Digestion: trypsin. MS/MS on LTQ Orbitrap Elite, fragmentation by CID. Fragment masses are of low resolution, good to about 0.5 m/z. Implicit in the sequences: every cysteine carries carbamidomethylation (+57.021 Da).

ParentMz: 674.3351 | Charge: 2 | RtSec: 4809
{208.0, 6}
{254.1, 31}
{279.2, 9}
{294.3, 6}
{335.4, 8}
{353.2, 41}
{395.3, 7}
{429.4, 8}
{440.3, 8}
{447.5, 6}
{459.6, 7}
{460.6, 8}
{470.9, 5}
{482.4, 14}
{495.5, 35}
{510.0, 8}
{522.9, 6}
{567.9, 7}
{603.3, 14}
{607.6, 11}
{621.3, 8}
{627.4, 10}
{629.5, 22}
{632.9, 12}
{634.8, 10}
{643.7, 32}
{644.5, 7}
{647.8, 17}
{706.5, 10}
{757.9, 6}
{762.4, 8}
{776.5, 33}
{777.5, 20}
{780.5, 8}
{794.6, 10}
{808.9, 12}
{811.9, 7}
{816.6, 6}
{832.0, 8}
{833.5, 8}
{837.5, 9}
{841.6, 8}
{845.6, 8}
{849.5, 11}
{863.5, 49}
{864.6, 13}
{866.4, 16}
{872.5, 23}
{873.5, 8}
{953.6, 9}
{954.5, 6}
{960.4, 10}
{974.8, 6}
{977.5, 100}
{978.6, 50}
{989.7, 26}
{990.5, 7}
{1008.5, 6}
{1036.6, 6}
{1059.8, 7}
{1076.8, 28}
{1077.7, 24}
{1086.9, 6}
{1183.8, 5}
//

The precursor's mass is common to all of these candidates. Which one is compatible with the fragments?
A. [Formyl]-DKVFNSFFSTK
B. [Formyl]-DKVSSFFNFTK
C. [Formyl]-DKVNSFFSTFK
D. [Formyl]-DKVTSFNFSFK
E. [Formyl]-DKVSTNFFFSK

Answer: C

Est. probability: 85%
Fragment assignments: 254.1 = b2-H2O+; 294.3 = y2+; 353.2 = b3-H2O+; 395.3 = y3+; 482.4 = y4+; 603.3 = y10++; 629.5 = y5+; 776.5 = y6+; 777.5 = y6+ isotope; 845.6 = y7-H2O+; 849.5 = b7-NH3+; 863.5 = y7+; 864.6 = y7+ isotope; 866.4 = b7+; 953.6 = b8+; 954.5 = b8+ isotope; 977.5 = y8+; 978.6 = y8+ isotope; 1036.6 = b9-H2O+; 1076.8 = y9+; 1077.7 = y9+ isotope; 1183.8 = b10-H2O+